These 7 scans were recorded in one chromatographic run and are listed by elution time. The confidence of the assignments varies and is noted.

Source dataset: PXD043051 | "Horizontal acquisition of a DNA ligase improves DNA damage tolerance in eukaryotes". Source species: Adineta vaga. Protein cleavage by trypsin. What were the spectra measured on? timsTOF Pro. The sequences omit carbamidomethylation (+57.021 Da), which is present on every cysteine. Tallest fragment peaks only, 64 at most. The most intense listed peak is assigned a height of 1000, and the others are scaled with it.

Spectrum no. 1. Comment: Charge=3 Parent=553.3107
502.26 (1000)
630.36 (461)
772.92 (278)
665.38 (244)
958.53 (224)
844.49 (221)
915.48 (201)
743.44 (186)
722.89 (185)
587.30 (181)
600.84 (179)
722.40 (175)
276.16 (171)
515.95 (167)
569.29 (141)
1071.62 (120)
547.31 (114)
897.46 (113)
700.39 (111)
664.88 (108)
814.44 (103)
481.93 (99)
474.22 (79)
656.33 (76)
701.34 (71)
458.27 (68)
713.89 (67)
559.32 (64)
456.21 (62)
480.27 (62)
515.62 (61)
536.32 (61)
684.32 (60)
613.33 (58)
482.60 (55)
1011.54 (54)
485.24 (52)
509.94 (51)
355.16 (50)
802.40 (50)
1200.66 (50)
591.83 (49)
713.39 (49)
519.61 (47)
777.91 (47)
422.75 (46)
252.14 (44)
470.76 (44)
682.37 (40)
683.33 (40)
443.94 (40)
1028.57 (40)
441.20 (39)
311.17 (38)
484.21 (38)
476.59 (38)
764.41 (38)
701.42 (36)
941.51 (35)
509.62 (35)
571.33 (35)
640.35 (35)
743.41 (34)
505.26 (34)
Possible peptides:
1. LTDKEINTLKPETR - 0.99
Assigned peaks: 502.26 is y4; 630.36 is y5; 772.92 is y13^2; 958.53 is y8; 844.49 is y7; 915.48 is b8; 743.44 is y6; 722.89 is y12^2 iso1; 587.30 is b5; 600.84 is y10^2; 722.40 is y12^2; 276.16 is y2; 569.29 is b5-H2O; 1071.62 is y9; 547.31 is precursor-H2O^3; 897.46 is b8-H2O; 700.39 is b6; 664.88 is y11^2; 814.44 is b7; 481.93 is y12^3; 474.22 is internal TDKE; 458.27 is b4; 713.89 is y12-NH3^2; 515.62 is y13^3; 536.32 is y9^2; 613.33 is y5-NH3; 1011.54 is b9-NH3; 485.24 is y4-NH3; 1200.66 is y10; 591.83 is y10-H2O^2; 713.39 is y12-H2O^2; 422.75 is y7^2; 470.76 is y8-H2O^2; 682.37 is b6-H2O; 1028.57 is b9; 764.41 is y13-NH3^2; 941.51 is y8-NH3

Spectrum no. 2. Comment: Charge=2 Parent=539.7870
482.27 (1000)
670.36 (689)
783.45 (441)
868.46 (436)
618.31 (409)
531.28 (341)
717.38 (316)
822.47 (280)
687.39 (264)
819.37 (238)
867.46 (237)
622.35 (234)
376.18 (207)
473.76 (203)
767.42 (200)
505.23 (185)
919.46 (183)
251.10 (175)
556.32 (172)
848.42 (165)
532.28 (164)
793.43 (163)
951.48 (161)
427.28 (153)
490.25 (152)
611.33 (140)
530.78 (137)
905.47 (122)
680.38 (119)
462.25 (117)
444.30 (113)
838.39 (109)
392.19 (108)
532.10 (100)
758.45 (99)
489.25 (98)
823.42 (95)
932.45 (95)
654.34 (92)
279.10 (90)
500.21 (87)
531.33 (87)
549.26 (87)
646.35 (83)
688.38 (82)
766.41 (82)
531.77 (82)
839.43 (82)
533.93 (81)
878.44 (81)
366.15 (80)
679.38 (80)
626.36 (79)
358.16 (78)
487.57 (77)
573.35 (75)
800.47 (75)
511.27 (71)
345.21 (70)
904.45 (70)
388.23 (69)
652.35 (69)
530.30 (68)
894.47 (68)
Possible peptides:
1. DYINEIRR - 0.98
Assigned peaks: 482.27 is y7^2; 670.36 is y5-NH3; 783.45 is y6-NH3; 687.39 is y5; 473.76 is y7-NH3^2; 251.10 is a2; 556.32 is y4-NH3; 427.28 is y3-NH3; 530.78 is precursor-H2O^2; 444.30 is y3; 392.19 is b3; 279.10 is b2; 573.35 is y4; 800.47 is y6; 904.45 is b7
Apparently also in the isolation window: KGTFDVSLGR/2 at m/z 540.30, with 531.33 is y5; 549.26 is b5; 646.35 is y6; 894.47 is y8; 905.47 is b9

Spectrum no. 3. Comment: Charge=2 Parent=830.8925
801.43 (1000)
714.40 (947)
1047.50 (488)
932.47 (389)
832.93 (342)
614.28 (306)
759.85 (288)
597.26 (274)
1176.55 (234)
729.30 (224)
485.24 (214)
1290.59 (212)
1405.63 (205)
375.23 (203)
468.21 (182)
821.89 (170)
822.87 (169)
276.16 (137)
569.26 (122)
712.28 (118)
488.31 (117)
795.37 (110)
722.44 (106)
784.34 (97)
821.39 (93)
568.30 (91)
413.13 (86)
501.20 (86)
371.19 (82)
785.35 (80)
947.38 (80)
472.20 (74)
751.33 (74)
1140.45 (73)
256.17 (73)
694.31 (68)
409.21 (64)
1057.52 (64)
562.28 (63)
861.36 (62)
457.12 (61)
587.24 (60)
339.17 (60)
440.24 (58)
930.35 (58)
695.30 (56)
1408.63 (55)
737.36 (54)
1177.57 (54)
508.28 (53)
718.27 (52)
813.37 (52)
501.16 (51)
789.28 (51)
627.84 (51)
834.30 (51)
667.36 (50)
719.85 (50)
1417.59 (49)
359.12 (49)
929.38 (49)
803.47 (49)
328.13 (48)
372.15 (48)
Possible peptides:
1. AAIDNEDMSPEIVEK - 0.99
Assigned peaks: 801.43 is y7; 714.40 is y6; 1047.50 is y9; 932.47 is y8; 614.28 is b6; 759.85 is y13^2; 597.26 is b6-NH3; 1176.55 is y10; 729.30 is b7; 485.24 is b5; 1290.59 is y11; 1405.63 is y12; 375.23 is y3; 468.21 is b5-NH3; 821.89 is precursor-H2O^2; 276.16 is y2; 712.28 is b7-NH3; 488.31 is y4; 795.37 is y14^2; 568.30 is internal PEIVE; 371.19 is b4; 947.38 is b9; 472.20 is internal IDNE; 751.33 is y13-NH3^2; 256.17 is b3; 694.31 is y12-H2O^2; 930.35 is b9-NH3; 359.12 is internal DNE; 929.38 is b9-H2O

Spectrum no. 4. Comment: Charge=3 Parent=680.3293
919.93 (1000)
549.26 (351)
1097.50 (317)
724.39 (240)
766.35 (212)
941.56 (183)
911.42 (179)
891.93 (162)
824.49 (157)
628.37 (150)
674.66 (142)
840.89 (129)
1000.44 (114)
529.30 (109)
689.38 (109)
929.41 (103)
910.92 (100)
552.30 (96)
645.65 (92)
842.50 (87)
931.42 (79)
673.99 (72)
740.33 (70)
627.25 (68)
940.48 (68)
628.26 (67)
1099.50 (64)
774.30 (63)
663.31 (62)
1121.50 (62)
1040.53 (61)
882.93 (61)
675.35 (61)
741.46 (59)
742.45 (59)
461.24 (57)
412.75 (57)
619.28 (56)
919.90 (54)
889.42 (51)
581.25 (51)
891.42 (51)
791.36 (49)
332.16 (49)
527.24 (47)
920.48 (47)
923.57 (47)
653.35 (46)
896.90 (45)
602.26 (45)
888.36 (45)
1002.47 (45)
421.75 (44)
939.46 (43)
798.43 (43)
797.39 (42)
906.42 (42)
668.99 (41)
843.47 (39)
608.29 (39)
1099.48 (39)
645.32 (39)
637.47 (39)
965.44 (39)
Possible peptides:
1. SLGTSDEHFNNIATYLEK - 0.90
Assigned peaks: 919.93 is y16^2; 724.39 is y6; 911.42 is y16-NH3^2; 674.66 is precursor-NH3^3; 840.89 is y14^2; 910.92 is y16-H2O^2; 552.30 is y4; 675.35 is y11^2; 891.42 is y15^2; 653.35 is y5; 797.39 is y13^2
Apparently also in the isolation window: KISEAVITVPAYFNDSQR/3 at m/z 680.02, with 529.30 is b5; 619.28 is y5; 628.37 is b6; 741.46 is b7; 766.35 is y6; 842.50 is b8; 929.41 is y7; 941.56 is b9; 1097.50 is y9

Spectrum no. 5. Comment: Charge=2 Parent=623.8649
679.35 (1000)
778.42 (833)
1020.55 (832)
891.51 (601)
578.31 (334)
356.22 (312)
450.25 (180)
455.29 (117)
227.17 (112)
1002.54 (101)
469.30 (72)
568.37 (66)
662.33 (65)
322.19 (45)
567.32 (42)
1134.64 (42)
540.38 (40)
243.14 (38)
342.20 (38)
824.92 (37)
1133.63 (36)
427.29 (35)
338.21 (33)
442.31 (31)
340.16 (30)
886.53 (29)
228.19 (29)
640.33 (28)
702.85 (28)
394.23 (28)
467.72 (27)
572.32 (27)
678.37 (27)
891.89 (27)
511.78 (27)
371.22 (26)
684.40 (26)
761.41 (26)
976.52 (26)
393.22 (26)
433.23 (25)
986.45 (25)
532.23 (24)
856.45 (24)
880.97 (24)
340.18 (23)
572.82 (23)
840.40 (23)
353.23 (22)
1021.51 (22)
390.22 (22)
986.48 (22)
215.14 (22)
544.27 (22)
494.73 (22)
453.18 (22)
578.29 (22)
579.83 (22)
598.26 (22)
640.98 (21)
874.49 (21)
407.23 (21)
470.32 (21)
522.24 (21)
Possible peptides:
1. LIELVTQGAFR - 0.65
2. IIELVTQGAFR - 0.30
I/L variants: identical fragment masses.
Assigned peaks (top candidate): 679.35 is y6; 778.42 is y7; 1020.55 is y9; 891.51 is y8; 578.31 is y5; 356.22 is b3; 450.25 is y4; 455.29 is internal IELV; 227.17 is b2; 1002.54 is y9-H2O; 469.30 is b4; 568.37 is b5; 662.33 is y6-NH3; 322.19 is y2; 567.32 is y10^2; 540.38 is a5; 243.14 is internal IE; 342.20 is internal ELV; 1133.63 is y10; 338.21 is b3-H2O; 393.22 is y3; 340.18 is y6^2; 215.14 is internal IE-CO

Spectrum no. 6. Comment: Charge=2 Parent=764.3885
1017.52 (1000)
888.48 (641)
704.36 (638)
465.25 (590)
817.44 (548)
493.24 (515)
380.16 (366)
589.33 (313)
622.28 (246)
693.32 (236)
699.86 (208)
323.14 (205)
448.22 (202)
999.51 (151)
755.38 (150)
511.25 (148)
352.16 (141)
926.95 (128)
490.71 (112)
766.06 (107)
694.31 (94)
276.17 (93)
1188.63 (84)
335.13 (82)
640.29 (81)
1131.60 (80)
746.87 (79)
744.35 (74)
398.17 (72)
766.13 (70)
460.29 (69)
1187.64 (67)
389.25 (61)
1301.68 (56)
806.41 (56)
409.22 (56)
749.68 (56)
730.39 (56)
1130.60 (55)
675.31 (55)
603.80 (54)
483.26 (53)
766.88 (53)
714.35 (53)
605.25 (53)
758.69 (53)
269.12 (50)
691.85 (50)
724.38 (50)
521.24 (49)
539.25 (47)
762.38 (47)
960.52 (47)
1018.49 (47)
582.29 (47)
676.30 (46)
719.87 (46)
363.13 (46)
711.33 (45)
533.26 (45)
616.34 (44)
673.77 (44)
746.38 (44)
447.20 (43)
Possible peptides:
1. EPNGIEAIDEAITR - 0.99
Assigned peaks: 1017.52 is y9; 888.48 is y8; 704.36 is y6; 817.44 is y7; 493.24 is b5-H2O; 380.16 is b4-H2O; 589.33 is y5; 622.28 is b6-H2O; 693.32 is b7-H2O; 699.86 is y13^2; 323.14 is b3-H2O; 999.51 is y9-H2O; 755.38 is precursor-H2O^2; 511.25 is b5; 694.31 is b7-NH3; 276.17 is y2; 1188.63 is y11 iso1; 640.29 is b6; 398.17 is b4; 460.29 is y4; 1187.64 is y11; 389.25 is y3; 1301.68 is y12; 806.41 is b8-H2O; 409.22 is y7^2; 1130.60 is y10; 483.26 is a5; 269.12 is internal PNG; 711.33 is b7

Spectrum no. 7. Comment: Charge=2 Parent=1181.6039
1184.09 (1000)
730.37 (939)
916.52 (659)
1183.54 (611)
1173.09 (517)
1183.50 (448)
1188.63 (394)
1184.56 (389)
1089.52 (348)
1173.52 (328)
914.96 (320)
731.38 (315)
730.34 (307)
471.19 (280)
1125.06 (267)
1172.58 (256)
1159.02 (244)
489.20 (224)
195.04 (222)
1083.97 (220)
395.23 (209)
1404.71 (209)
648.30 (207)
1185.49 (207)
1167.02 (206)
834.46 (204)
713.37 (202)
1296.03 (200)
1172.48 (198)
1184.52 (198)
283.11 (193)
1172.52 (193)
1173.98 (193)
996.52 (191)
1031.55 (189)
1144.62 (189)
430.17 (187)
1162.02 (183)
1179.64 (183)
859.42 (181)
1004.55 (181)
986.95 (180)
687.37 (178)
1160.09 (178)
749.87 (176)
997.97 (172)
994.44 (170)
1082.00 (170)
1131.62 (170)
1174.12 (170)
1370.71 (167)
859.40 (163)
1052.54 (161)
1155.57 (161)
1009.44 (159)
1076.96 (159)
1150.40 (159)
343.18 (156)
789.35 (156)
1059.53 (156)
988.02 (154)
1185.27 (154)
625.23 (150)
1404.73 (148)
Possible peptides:
1. TTGNDKIEVMELDLNSLQSVR - 0.90
Assigned peaks: 730.37 is b7; 916.52 is y8; 1173.09 is precursor-NH3^2; 1089.52 is b10; 471.19 is b5-H2O; 1172.58 is precursor-H2O^2; 489.20 is b5; 1404.71 is y12; 1031.55 is y9; 1144.62 is y10; 859.42 is b8